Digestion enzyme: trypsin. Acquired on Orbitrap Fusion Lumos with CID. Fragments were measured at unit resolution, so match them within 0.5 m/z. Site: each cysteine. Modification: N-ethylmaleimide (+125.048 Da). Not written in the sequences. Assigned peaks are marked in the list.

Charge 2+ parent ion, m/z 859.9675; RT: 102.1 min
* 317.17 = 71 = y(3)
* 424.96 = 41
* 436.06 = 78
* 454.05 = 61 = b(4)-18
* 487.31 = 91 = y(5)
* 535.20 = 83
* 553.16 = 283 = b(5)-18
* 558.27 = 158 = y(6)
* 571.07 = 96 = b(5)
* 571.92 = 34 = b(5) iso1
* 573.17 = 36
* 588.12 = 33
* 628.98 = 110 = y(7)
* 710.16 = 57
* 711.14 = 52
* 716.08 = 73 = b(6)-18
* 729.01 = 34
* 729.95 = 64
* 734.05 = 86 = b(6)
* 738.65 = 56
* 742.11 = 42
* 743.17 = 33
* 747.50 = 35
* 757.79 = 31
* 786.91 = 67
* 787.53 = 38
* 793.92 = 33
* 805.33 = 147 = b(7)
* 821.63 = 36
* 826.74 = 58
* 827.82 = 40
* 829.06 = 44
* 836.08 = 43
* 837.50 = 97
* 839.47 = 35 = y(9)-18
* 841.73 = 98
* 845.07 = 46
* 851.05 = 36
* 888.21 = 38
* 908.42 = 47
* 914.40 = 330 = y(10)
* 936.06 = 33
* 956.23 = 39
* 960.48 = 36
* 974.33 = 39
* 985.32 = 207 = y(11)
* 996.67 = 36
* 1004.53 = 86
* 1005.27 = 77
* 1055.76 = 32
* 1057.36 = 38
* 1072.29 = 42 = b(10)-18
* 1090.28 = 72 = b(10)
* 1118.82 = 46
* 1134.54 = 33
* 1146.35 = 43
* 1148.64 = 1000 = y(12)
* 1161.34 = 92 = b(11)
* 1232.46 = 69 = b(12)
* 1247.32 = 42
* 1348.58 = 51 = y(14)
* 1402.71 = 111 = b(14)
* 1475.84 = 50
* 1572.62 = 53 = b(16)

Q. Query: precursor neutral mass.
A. 1717.920 Da; that is (m/z − 1.00728) times 2.

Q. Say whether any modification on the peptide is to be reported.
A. No reportable modification.

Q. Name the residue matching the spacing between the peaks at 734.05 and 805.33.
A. With a residue mass of 71.04, alanine (A) matches the gap of 71.28.

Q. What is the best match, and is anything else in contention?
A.
  EIQTVYAGDIAAAVGLK (99%)

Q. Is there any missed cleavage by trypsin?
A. Count: 0.